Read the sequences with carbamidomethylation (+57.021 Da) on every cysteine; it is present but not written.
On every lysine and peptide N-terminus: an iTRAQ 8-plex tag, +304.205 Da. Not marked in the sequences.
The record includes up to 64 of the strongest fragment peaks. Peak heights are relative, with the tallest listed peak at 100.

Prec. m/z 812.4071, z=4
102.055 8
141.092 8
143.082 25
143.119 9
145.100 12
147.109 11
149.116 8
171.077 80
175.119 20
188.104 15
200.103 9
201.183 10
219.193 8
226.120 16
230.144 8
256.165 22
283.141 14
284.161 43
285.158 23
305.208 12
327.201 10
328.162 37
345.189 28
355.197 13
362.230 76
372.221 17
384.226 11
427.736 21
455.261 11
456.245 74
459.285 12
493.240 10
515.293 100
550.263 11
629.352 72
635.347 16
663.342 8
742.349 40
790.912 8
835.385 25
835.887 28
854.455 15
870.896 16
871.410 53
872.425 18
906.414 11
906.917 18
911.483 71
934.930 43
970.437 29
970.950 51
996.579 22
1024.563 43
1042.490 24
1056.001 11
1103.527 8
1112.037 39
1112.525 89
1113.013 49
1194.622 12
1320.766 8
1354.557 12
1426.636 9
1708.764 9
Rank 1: GPP[Oxidation]GPQGLP[Oxidation]GLAGAAGEP[Oxidation]GRDGNPGSDGLP[Oxidation]GR - 70%
Marked peaks: 102.055 [immonium E], 143.082 [int(AA)], 171.077 [int(P[Oxidation]G)], 175.119 [y1], 200.103 [int(AGA)], 226.120 [int(PQ)], 283.141 [int(GPQ)], 284.161 [int(GLP[Oxidation])], 328.162 [y3-NH3], 345.189 [y3], 355.197 [int(P[Oxidation]GLA)], 362.230 [b1], 459.285 [b2], 493.240 [y10^2+], 515.293 [y5], 550.263 [int(PP[Oxidation]GPQG)], 629.352 [b4], 742.349 [y15^2+], 835.385 [y17^2+], 835.887 [y17^2+ isotope], 854.455 [b6], 870.896 [y18^2+], 871.410 [y9], 906.414 [y19^2+], 906.917 [y19^2+ isotope], 911.483 [b7], 934.930 [y20^2+], 970.437 [y21^2+], 996.579 [a8], 1024.563 [b8], 1042.490 [y11], 1103.527 [y24-NH3^2+], 1112.037 [y24^2+], 1194.622 [b10]

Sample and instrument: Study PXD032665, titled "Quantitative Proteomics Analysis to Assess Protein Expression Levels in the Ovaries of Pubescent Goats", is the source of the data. The biological source of the sample is Capra hircus. Sample conditions: strain: Anhui white goat; material: ovary; itraq mix: prepubertal and pubertal ovaries. The peptides result from digestion with trypsin. Instrument of acquisition: Q Exactive HF.